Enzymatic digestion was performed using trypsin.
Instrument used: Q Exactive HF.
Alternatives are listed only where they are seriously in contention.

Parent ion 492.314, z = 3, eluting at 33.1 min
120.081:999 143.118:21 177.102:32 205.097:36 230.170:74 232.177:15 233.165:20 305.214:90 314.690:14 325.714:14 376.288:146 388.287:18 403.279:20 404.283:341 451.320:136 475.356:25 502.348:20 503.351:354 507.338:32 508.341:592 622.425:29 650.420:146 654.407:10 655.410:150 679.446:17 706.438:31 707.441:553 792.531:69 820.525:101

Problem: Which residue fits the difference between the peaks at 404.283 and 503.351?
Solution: The residue mass of valine (V) is 99.068, which matches the gap of 99.068.

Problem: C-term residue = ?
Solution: Lysine, symbol K.

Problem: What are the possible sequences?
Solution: (tmtpro)-VVFGLFGK(tmtpro)
Confidence in the match: high, 99%
Close rivals: n/a

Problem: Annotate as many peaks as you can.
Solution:
120.081,imm. F
177.102,FG-CO internal
205.097,FG internal
305.214,tag ion
376.288,a1
404.283,b1
451.320,y1
475.356,a2
503.351,b2
508.341,y2
622.425,a3
650.420,b3
655.410,y3
679.446,a4
707.441,b4
792.531,a5
820.525,b5

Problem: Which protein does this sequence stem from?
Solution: Peptidyl-prolyl cis-trans isomerase B (Ppib, P24369), residues 60 to 67.

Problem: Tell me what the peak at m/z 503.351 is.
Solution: The ion at m/z 503.351 is b2, corresponding to the first 2 residues (VV), charge 1+.

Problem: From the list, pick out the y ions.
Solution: y1, y2 and y3.